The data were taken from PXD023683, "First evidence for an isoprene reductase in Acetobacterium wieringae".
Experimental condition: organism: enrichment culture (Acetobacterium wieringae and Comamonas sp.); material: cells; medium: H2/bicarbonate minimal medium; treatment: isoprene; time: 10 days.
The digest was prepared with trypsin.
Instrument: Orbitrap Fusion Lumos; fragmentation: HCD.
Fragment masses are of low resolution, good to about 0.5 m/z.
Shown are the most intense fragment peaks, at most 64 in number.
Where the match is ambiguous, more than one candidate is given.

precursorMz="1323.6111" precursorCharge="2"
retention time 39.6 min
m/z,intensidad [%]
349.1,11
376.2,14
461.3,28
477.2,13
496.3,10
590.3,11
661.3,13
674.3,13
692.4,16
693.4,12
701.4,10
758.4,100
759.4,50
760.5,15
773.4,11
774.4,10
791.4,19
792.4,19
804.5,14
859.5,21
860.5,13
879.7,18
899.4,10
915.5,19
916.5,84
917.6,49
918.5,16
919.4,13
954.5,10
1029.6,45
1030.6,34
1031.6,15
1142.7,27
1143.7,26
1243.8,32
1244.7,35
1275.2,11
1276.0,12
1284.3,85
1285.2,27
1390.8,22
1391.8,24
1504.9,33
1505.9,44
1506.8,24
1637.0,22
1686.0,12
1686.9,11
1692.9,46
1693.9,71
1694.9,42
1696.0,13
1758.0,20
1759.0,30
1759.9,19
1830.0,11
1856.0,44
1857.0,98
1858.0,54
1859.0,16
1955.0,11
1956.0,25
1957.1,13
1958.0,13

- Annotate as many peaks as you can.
  461.3 y5+ | 590.3 y6+ +E | 661.3 y7+ +A | 758.4 y8+ +P | 859.5 y9+ +T | 916.5 y10+ +G | 1029.6 y11+ +L | 1142.7 y12+ +L | 1243.8 y13+ +T | 1390.8 y14+ +F | 1504.9 y15+ +N | 1692.9 y17+ +GM | 1856.0 y18+ +Y | 1955.0 y19+ +V | 376.2 b3+ +MDE | 477.2 b4+ +T | 692.4 b6+ +SQ | 791.4 b7+ +V | 954.5 b8+ +Y | 899.4 y10-NH3+ | 674.3 b6-H2O+ | 773.4 b7-H2O+ | 759.4 y8+ isotope | 860.5 y9+ isotope | 917.6 y10+ isotope | 1030.6 y11+ isotope | 1391.8 y14+ isotope

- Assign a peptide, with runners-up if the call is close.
  MDETSQVYGMNFTLLGTPAEGTAGR
Certainty: very high, 99%

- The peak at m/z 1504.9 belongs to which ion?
  The ion y15+ gives the peak at m/z 1504.9; it corresponds to the last 15 residues (NFTLLGTPAEGTAGR), charge 1+.

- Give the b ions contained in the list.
  b3, b4, b6, b7 and b8.